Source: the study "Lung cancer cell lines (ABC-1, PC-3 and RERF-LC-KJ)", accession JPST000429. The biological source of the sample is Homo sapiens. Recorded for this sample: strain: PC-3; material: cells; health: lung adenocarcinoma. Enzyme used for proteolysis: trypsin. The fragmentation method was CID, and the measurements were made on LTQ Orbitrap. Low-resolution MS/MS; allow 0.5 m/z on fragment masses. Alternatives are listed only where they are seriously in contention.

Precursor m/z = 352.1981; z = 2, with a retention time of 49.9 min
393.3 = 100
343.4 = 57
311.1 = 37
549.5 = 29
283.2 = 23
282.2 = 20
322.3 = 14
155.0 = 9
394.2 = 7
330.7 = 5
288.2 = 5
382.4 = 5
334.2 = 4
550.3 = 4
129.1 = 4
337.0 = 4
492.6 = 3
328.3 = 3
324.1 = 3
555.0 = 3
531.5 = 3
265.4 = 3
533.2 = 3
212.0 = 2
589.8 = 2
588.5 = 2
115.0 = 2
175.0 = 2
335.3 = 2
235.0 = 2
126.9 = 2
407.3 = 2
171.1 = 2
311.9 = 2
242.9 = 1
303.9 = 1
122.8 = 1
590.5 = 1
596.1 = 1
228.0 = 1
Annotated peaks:
- y2 +FR, 322.3
- y3 +A, 393.3
- y4 +V, 492.6
- y5 +G, 549.5
- b2 +GP, 155.0
- b3 +G, 212.0
- b4 +V, 311.1
- b5 +A, 382.4
- y5-18, 531.5
- a4, 283.2
- precursor-18^2, 343.4
- y3 iso1, 394.2
Best match: GPGVAFR
Estimated probability: 0.99
Also possible: none
Mods: none
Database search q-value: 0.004
Protein: Keratin, type I cytoskeletal 19 (KRT19, P08727)
Protein positions: 26-32
Neutral mass: 702.382 Da
Specificity: one end was not made by the enzyme
Stretches of unproven order: G1-P2, F6-R7